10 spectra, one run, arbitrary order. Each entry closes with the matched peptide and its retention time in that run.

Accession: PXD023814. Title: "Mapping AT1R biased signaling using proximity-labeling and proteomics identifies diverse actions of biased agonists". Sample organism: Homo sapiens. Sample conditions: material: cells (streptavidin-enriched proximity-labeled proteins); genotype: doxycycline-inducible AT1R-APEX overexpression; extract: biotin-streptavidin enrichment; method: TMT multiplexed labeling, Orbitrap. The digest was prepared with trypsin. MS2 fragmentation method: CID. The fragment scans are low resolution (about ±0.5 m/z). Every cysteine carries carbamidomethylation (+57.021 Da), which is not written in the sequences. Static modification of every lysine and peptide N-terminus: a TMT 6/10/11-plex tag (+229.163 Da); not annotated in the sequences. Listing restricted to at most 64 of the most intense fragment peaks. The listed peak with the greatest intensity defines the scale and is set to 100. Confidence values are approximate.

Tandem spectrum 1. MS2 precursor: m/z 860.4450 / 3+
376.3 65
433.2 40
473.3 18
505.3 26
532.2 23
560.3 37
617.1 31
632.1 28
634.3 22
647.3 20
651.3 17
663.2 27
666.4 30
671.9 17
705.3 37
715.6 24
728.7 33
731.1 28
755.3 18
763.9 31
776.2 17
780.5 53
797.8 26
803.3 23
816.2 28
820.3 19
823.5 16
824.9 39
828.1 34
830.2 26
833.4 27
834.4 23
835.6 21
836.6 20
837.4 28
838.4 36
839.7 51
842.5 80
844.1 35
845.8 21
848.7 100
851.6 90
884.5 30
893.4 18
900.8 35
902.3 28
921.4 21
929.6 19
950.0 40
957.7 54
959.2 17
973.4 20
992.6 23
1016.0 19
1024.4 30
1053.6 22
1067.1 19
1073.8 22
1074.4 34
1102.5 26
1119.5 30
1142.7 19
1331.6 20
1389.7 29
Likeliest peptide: GFTEDQLVLVEQNTLMVEER
Estimated confidence: very strong
Labelled peaks:
376.3 65 n/a
433.2 40 y3
473.3 18 n/a
505.3 26 n/a
532.2 23 y4
560.3 37 y9++ or b8++
617.1 31 n/a
632.1 28 n/a
634.3 22 n/a
647.3 20 n/a
651.3 17 n/a
663.2 27 y5
666.4 30 b10++
671.9 17 n/a
705.3 37 n/a
715.6 24 n/a
728.7 33 n/a
731.1 28 b11++ or y12++
755.3 18 n/a
763.9 31 n/a
776.2 17 y6
780.5 53 y13++
797.8 26 n/a
803.3 23 n/a
816.2 28 n/a
820.3 19 n/a
823.5 16 n/a
824.9 39 n/a
828.1 34 n/a
830.2 26 n/a
833.4 27 n/a
834.4 23 n/a
835.6 21 n/a
836.6 20 n/a
837.4 28 y14++
838.4 36 n/a
839.7 51 n/a
842.5 80 n/a
844.1 35 n/a
845.8 21 n/a
848.7 100 n/a
851.6 90 n/a
884.5 30 n/a
893.4 18 b14-H2O++
900.8 35 y15++
902.3 28 b14++
921.4 21 n/a
929.6 19 n/a
950.0 40 n/a
957.7 54 n/a
959.2 17 b15++
973.4 20 y8-H2O
992.6 23 n/a
1016.0 19 n/a
1024.4 30 b16++
1053.6 22 n/a
1067.1 19 n/a
1073.8 22 n/a
1074.4 34 b17++
1102.5 26 b8-NH3 or y9-NH3
1119.5 30 y9 or b8
1142.7 19 n/a
1331.6 20 b10
1389.7 29 n/a
tR = 48.6 min

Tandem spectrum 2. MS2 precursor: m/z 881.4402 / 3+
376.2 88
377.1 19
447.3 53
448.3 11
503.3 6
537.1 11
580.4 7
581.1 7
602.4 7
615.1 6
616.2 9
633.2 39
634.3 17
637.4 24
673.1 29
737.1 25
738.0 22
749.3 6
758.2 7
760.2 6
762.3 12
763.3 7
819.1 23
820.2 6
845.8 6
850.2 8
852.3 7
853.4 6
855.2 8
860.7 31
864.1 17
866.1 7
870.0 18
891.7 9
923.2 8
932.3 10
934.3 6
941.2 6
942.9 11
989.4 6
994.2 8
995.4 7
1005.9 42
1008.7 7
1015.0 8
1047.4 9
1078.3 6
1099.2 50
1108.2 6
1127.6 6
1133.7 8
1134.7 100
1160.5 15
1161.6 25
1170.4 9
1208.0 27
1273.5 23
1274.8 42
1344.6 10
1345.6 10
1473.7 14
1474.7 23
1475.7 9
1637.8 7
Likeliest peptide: VCDNTLDIIAEYDEEWAK
Estimated confidence: very strong
Labelled peaks:
376.2 88 y1
377.1 19 y1 isotope
447.3 53 y2
448.3 11 y2 isotope
503.3 6 n/a
537.1 11 n/a
580.4 7 n/a
581.1 7 n/a
602.4 7 n/a
615.1 6 n/a
616.2 9 y3-NH3
633.2 39 y3
634.3 17 y3 isotope
637.4 24 b9++
673.1 29 b10++
737.1 25 b11++
738.0 22 n/a
749.3 6 n/a
758.2 7 n/a
760.2 6 n/a
762.3 12 y4
763.3 7 y4 isotope
819.1 23 b12++
820.2 6 n/a
845.8 6 n/a
850.2 8 n/a
852.3 7 n/a
853.4 6 n/a
855.2 8 n/a
860.7 31 n/a
864.1 17 n/a
866.1 7 n/a
870.0 18 n/a
891.7 9 n/a
923.2 8 n/a
932.3 10 b6
934.3 6 n/a
941.2 6 n/a
942.9 11 n/a
989.4 6 y6-NH3
994.2 8 n/a
995.4 7 n/a
1005.9 42 b15++
1008.7 7 n/a
1015.0 8 n/a
1047.4 9 b7
1078.3 6 n/a
1099.2 50 n/a
1108.2 6 n/a
1127.6 6 n/a
1133.7 8 n/a
1134.7 100 n/a
1160.5 15 b8
1161.6 25 n/a
1170.4 9 n/a
1208.0 27 n/a
1273.5 23 b9
1274.8 42 n/a
1344.6 10 b10
1345.6 10 b10 isotope
1473.7 14 b11
1474.7 23 n/a
1475.7 9 n/a
1637.8 7 n/a
tR = 56.3 min

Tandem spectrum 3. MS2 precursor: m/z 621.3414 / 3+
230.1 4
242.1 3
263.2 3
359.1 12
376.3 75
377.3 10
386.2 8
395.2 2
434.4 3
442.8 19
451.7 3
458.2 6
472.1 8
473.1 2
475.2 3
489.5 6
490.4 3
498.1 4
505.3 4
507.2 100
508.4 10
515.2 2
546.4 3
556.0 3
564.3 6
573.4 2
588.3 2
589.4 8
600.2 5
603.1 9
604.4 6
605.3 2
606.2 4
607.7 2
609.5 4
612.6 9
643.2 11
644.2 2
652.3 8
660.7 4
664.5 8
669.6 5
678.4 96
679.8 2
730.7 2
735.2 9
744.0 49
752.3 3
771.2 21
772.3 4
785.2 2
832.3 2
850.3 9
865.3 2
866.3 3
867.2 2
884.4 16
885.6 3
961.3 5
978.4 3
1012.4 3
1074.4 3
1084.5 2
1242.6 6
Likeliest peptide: EVGQQLQDDLMK
Estimated confidence: very strong
Labelled peaks:
230.1 4 n/a
242.1 3 n/a
263.2 3 n/a
359.1 12 b1
376.3 75 y1
377.3 10 y1 isotope
386.2 8 b5++
395.2 2 n/a
434.4 3 n/a
442.8 19 b6++
451.7 3 n/a
458.2 6 b2
472.1 8 n/a
473.1 2 n/a
475.2 3 n/a
489.5 6 n/a
490.4 3 n/a
498.1 4 n/a
505.3 4 n/a
507.2 100 y2
508.4 10 y2 isotope
515.2 2 b3
546.4 3 y7++
556.0 3 n/a
564.3 6 b8++
573.4 2 n/a
588.3 2 n/a
589.4 8 n/a
600.2 5 n/a
603.1 9 n/a
604.4 6 n/a
605.3 2 n/a
606.2 4 n/a
607.7 2 n/a
609.5 4 n/a
612.6 9 b9-H2O++
643.2 11 b4
644.2 2 b4 isotope
652.3 8 n/a
660.7 4 n/a
664.5 8 n/a
669.6 5 n/a
678.4 96 b10++
679.8 2 n/a
730.7 2 n/a
735.2 9 n/a
744.0 49 b11++
752.3 3 y11++
771.2 21 b5
772.3 4 b5 isotope
785.2 2 n/a
832.3 2 y5-H2O
850.3 9 y5
865.3 2 n/a
866.3 3 n/a
867.2 2 n/a
884.4 16 b6
885.6 3 n/a
961.3 5 n/a
978.4 3 y6
1012.4 3 b7
1074.4 3 y7-NH3
1084.5 2 n/a
1242.6 6 b9
tR = 21.9 min

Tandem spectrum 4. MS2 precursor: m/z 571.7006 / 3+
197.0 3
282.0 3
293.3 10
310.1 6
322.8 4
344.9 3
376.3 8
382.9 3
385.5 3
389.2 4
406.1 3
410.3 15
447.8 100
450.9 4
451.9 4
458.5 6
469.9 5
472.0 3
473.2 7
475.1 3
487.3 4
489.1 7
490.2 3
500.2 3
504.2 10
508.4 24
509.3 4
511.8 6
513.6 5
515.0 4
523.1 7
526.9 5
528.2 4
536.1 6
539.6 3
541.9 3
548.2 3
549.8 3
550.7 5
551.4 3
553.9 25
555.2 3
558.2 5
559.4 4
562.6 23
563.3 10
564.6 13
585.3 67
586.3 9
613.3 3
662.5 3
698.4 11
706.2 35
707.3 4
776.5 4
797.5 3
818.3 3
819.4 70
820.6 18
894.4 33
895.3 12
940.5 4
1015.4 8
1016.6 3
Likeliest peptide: YISLLPVIPVTLR
Estimated confidence: very strong
Labelled peaks:
197.0 3 n/a
282.0 3 n/a
293.3 10 y5++
310.1 6 n/a
322.8 4 n/a
344.9 3 n/a
376.3 8 n/a
382.9 3 n/a
385.5 3 n/a
389.2 4 y3
406.1 3 n/a
410.3 15 b5++
447.8 100 y8++
450.9 4 n/a
451.9 4 n/a
458.5 6 n/a
469.9 5 n/a
472.0 3 n/a
473.2 7 n/a
475.1 3 n/a
487.3 4 n/a
489.1 7 n/a
490.2 3 n/a
500.2 3 n/a
504.2 10 y9++
508.4 24 b7++
509.3 4 n/a
511.8 6 n/a
513.6 5 n/a
515.0 4 n/a
523.1 7 n/a
526.9 5 n/a
528.2 4 n/a
536.1 6 n/a
539.6 3 n/a
541.9 3 n/a
548.2 3 n/a
549.8 3 n/a
550.7 5 n/a
551.4 3 n/a
553.9 25 n/a
555.2 3 n/a
558.2 5 n/a
559.4 4 n/a
562.6 23 n/a
563.3 10 n/a
564.6 13 b8++
585.3 67 y5
586.3 9 y5 isotope
613.3 3 b9++
662.5 3 n/a
698.4 11 y6
706.2 35 b4
707.3 4 b4 isotope
776.5 4 n/a
797.5 3 y7
818.3 3 n/a
819.4 70 b5
820.6 18 b5 isotope
894.4 33 y8
895.3 12 y8 isotope
940.5 4 n/a
1015.4 8 b7
1016.6 3 b7 isotope
tR = 72.6 min

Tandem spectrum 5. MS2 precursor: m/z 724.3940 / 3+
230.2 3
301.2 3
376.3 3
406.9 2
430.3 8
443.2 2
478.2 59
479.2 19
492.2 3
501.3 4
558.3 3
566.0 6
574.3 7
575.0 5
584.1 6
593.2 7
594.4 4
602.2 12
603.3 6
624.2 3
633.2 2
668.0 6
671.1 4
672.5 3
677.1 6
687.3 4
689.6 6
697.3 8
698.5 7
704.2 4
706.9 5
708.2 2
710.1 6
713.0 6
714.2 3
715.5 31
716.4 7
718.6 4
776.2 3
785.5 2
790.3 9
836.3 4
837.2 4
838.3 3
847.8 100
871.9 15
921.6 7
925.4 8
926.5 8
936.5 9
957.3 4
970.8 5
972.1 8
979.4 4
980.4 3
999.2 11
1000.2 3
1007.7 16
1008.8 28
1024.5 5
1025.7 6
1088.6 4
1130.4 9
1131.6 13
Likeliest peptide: AEATIPLVPGRDEDFVGR
Estimated confidence: very strong
Labelled peaks:
230.2 3 n/a
301.2 3 b1
376.3 3 n/a
406.9 2 n/a
430.3 8 b2
443.2 2 n/a
478.2 59 y4
479.2 19 y4 isotope
492.2 3 n/a
501.3 4 b3
558.3 3 n/a
566.0 6 n/a
574.3 7 n/a
575.0 5 n/a
584.1 6 n/a
593.2 7 y5
594.4 4 n/a
602.2 12 b4
603.3 6 n/a
624.2 3 n/a
633.2 2 n/a
668.0 6 b11++
671.1 4 n/a
672.5 3 n/a
677.1 6 n/a
687.3 4 n/a
689.6 6 n/a
697.3 8 n/a
698.5 7 n/a
704.2 4 y6-H2O
706.9 5 n/a
708.2 2 n/a
710.1 6 n/a
713.0 6 n/a
714.2 3 n/a
715.5 31 b5
716.4 7 b5 isotope
718.6 4 n/a
776.2 3 n/a
785.5 2 y14++
790.3 9 b13++
836.3 4 n/a
837.2 4 n/a
838.3 3 n/a
847.8 100 b14++
871.9 15 y16++
921.6 7 n/a
925.4 8 b7
926.5 8 n/a
936.5 9 n/a
957.3 4 n/a
970.8 5 n/a
972.1 8 n/a
979.4 4 n/a
980.4 3 n/a
999.2 11 b17++
1000.2 3 n/a
1007.7 16 n/a
1008.8 28 n/a
1024.5 5 b8
1025.7 6 n/a
1088.6 4 n/a
1130.4 9 y10-NH3
1131.6 13 n/a
tR = 24.5 min

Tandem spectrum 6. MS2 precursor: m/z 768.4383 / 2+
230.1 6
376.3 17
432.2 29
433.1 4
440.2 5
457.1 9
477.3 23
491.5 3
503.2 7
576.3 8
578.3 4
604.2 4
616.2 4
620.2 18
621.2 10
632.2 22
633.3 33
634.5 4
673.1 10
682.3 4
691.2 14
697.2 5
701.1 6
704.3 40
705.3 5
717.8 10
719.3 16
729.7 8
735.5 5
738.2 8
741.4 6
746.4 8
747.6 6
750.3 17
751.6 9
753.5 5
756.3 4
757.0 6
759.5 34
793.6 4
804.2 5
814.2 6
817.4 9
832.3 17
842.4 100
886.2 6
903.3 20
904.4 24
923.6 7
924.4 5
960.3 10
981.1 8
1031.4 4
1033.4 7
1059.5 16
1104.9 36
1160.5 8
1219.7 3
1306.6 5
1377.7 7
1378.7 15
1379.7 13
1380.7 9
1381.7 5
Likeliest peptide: SDAESLAGVTK
Estimated confidence: very strong
Labelled peaks:
230.1 6 n/a
376.3 17 y1
432.2 29 b2
433.1 4 b2 isotope
440.2 5 n/a
457.1 9 n/a
477.3 23 y2
491.5 3 n/a
503.2 7 b3
576.3 8 y3
578.3 4 n/a
604.2 4 a4
616.2 4 y4-NH3
620.2 18 n/a
621.2 10 n/a
632.2 22 b4
633.3 33 y4
634.5 4 y4 isotope
673.1 10 n/a
682.3 4 n/a
691.2 14 a5
697.2 5 n/a
701.1 6 b5-H2O
704.3 40 y5
705.3 5 y5 isotope
717.8 10 n/a
719.3 16 b5
729.7 8 n/a
735.5 5 n/a
738.2 8 n/a
741.4 6 n/a
746.4 8 n/a
747.6 6 n/a
750.3 17 n/a
751.6 9 n/a
753.5 5 n/a
756.3 4 n/a
757.0 6 n/a
759.5 34 precursor-H2O++
793.6 4 n/a
804.2 5 n/a
814.2 6 b6-H2O
817.4 9 y6
832.3 17 b6
842.4 100 n/a
886.2 6 n/a
903.3 20 b7
904.4 24 y7
923.6 7 n/a
924.4 5 n/a
960.3 10 b8
981.1 8 n/a
1031.4 4 a9
1033.4 7 y8
1059.5 16 b9
1104.9 36 y9
1160.5 8 b10
1219.7 3 y10
1306.6 5 n/a
1377.7 7 n/a
1378.7 15 n/a
1379.7 13 n/a
1380.7 9 n/a
1381.7 5 n/a
tR = 8.9 min

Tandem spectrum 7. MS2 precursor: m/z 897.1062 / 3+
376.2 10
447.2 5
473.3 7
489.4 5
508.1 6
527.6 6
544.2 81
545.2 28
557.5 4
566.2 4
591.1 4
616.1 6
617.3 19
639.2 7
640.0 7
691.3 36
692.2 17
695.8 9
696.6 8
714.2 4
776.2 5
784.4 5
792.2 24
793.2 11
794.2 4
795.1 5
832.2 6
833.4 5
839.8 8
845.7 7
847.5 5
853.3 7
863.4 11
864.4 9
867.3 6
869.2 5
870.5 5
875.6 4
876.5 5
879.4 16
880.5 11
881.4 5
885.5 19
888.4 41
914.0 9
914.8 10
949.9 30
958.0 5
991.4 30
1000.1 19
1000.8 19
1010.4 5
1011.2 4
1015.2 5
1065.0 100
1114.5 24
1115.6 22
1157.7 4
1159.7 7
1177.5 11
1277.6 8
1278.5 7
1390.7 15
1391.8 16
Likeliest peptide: LELEDEGVYICEFATFPTGNR
Estimated confidence: very strong
Labelled peaks:
376.2 10 n/a
447.2 5 y4
473.3 7 n/a
489.4 5 n/a
508.1 6 n/a
527.6 6 n/a
544.2 81 y5
545.2 28 y5 isotope
557.5 4 n/a
566.2 4 n/a
591.1 4 n/a
616.1 6 n/a
617.3 19 n/a
639.2 7 n/a
640.0 7 n/a
691.3 36 y6
692.2 17 y6 isotope
695.8 9 b10++
696.6 8 n/a
714.2 4 b4
776.2 5 n/a
784.4 5 n/a
792.2 24 y7
793.2 11 y7 isotope
794.2 4 n/a
795.1 5 n/a
832.2 6 n/a
833.4 5 n/a
839.8 8 n/a
845.7 7 n/a
847.5 5 n/a
853.3 7 n/a
863.4 11 y8
864.4 9 n/a
867.3 6 n/a
869.2 5 n/a
870.5 5 n/a
875.6 4 n/a
876.5 5 n/a
879.4 16 n/a
880.5 11 n/a
881.4 5 n/a
885.5 19 n/a
888.4 41 n/a
914.0 9 b13++
914.8 10 n/a
949.9 30 b14++
958.0 5 n/a
991.4 30 b15-H2O++
1000.1 19 b15++
1000.8 19 n/a
1010.4 5 y9
1011.2 4 n/a
1015.2 5 n/a
1065.0 100 n/a
1114.5 24 b8
1115.6 22 b8 isotope
1157.7 4 n/a
1159.7 7 n/a
1177.5 11 n/a
1277.6 8 b9
1278.5 7 b9 isotope
1390.7 15 b10
1391.8 16 b10 isotope
tR = 55.7 min

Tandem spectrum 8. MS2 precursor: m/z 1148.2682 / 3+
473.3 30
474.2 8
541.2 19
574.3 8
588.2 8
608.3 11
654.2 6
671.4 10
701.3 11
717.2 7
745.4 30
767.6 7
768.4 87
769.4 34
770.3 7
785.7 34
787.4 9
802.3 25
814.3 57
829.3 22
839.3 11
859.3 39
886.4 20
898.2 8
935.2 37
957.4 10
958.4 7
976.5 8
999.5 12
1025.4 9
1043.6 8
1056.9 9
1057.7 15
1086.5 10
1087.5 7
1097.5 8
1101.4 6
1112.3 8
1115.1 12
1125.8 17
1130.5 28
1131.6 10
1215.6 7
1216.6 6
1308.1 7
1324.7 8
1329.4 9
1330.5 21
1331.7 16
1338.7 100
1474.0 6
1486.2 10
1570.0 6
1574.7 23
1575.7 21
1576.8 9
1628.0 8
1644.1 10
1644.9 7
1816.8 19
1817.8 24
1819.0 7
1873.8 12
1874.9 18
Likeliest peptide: EQTLQGAEEDEDLEGPPSYKPPTPK
Estimated confidence: very strong
Labelled peaks:
473.3 30 y2
474.2 8 y2 isotope
541.2 19 n/a
574.3 8 y3
588.2 8 b3
608.3 11 b9++
654.2 6 n/a
671.4 10 y4
701.3 11 b4
717.2 7 n/a
745.4 30 n/a
767.6 7 n/a
768.4 87 y5
769.4 34 y5 isotope
770.3 7 n/a
785.7 34 y10++
787.4 9 n/a
802.3 25 n/a
814.3 57 y11++
829.3 22 b5
839.3 11 n/a
859.3 39 n/a
886.4 20 b6
898.2 8 n/a
935.2 37 y13++
957.4 10 b7
958.4 7 b7 isotope
976.5 8 n/a
999.5 12 n/a
1025.4 9 b17-H2O++
1043.6 8 n/a
1056.9 9 y15++
1057.7 15 n/a
1086.5 10 b8
1087.5 7 b8 isotope
1097.5 8 n/a
1101.4 6 n/a
1112.3 8 n/a
1115.1 12 n/a
1125.8 17 y6
1130.5 28 n/a
1131.6 10 n/a
1215.6 7 b9
1216.6 6 b9 isotope
1308.1 7 y20++
1324.7 8 n/a
1329.4 9 n/a
1330.5 21 b10
1331.7 16 b10 isotope
1338.7 100 n/a
1474.0 6 n/a
1486.2 10 n/a
1570.0 6 y10
1574.7 23 b12
1575.7 21 b12 isotope
1576.8 9 n/a
1628.0 8 n/a
1644.1 10 n/a
1644.9 7 n/a
1816.8 19 b14
1817.8 24 b14 isotope
1819.0 7 n/a
1873.8 12 b15
1874.9 18 n/a
tR = 18.5 min

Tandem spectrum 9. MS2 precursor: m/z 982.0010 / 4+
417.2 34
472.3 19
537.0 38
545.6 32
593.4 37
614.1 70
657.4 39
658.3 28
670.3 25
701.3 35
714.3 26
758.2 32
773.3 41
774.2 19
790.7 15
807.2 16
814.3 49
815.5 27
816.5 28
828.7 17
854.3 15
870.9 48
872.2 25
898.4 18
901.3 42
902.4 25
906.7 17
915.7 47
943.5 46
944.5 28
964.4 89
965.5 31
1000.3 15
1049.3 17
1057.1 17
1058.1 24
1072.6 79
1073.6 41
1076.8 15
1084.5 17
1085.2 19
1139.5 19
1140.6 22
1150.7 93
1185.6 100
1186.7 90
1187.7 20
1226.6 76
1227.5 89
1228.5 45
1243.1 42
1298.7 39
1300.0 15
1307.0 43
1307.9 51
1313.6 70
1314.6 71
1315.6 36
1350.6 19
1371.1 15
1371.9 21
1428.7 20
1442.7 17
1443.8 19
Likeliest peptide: TLQELEELQNDSEAIDQLALESPEVQDLQLER
Estimated confidence: very strong
Labelled peaks:
417.2 34 y3
472.3 19 b6++
537.0 38 n/a
545.6 32 n/a
593.4 37 n/a
614.1 70 n/a
657.4 39 y11++ or b9++
658.3 28 y5
670.3 25 n/a
701.3 35 b4
714.3 26 b10++
758.2 32 n/a
773.3 41 y6
774.2 19 y6 isotope
790.7 15 n/a
807.2 16 n/a
814.3 49 b5
815.5 27 b5 isotope
816.5 28 n/a
828.7 17 n/a
854.3 15 n/a
870.9 48 n/a
872.2 25 n/a
898.4 18 n/a
901.3 42 y7
902.4 25 y7 isotope
906.7 17 n/a
915.7 47 n/a
943.5 46 b6
944.5 28 b6 isotope
964.4 89 n/a
965.5 31 n/a
1000.3 15 n/a
1049.3 17 n/a
1057.1 17 n/a
1058.1 24 n/a
1072.6 79 b7
1073.6 41 b7 isotope
1076.8 15 n/a
1084.5 17 y19++ or b17-H2O++
1085.2 19 n/a
1139.5 19 y20-H2O++
1140.6 22 n/a
1150.7 93 n/a
1185.6 100 b8 or b19++
1186.7 90 n/a
1187.7 20 n/a
1226.6 76 y10
1227.5 89 n/a
1228.5 45 n/a
1243.1 42 n/a
1298.7 39 n/a
1300.0 15 n/a
1307.0 43 y23++ or b21++
1307.9 51 n/a
1313.6 70 y11 or b9
1314.6 71 n/a
1315.6 36 n/a
1350.6 19 b22++
1371.1 15 y24++
1371.9 21 n/a
1428.7 20 n/a
1442.7 17 y12
1443.8 19 y12 isotope
tR = 71.0 min

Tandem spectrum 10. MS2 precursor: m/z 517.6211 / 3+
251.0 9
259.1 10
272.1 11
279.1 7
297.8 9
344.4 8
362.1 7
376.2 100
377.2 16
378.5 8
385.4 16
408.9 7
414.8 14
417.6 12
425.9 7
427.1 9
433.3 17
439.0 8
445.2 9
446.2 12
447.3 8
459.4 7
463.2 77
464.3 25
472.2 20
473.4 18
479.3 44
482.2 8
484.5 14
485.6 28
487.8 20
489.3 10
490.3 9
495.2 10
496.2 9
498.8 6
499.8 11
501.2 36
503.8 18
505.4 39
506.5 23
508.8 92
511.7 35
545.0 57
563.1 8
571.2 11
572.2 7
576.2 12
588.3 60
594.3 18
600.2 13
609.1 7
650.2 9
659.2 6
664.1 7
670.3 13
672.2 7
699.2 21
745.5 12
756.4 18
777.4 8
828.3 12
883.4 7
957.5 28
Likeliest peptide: QEIVEEMSK
Estimated confidence: very strong
Labelled peaks:
251.0 9 n/a
259.1 10 n/a
272.1 11 n/a
279.1 7 n/a
297.8 9 y3++
344.4 8 n/a
362.1 7 y4++
376.2 100 y1
377.2 16 y1 isotope
378.5 8 n/a
385.4 16 n/a
408.9 7 n/a
414.8 14 b5++
417.6 12 n/a
425.9 7 n/a
427.1 9 n/a
433.3 17 n/a
439.0 8 n/a
445.2 9 y2-H2O
446.2 12 y2-NH3
447.3 8 n/a
459.4 7 n/a
463.2 77 y2
464.3 25 y2 isotope
472.2 20 n/a
473.4 18 n/a
479.3 44 b6++
482.2 8 n/a
484.5 14 n/a
485.6 28 n/a
487.8 20 n/a
489.3 10 n/a
490.3 9 n/a
495.2 10 n/a
496.2 9 n/a
498.8 6 n/a
499.8 11 n/a
501.2 36 n/a
503.8 18 n/a
505.4 39 n/a
506.5 23 n/a
508.8 92 n/a
511.7 35 precursor-H2O+++
545.0 57 b7++
563.1 8 n/a
571.2 11 n/a
572.2 7 n/a
576.2 12 n/a
588.3 60 b8++
594.3 18 y3
600.2 13 b3
609.1 7 n/a
650.2 9 n/a
659.2 6 n/a
664.1 7 n/a
670.3 13 n/a
672.2 7 n/a
699.2 21 n/a
745.5 12 n/a
756.4 18 n/a
777.4 8 n/a
828.3 12 n/a
883.4 7 n/a
957.5 28 b6
tR = 12.8 min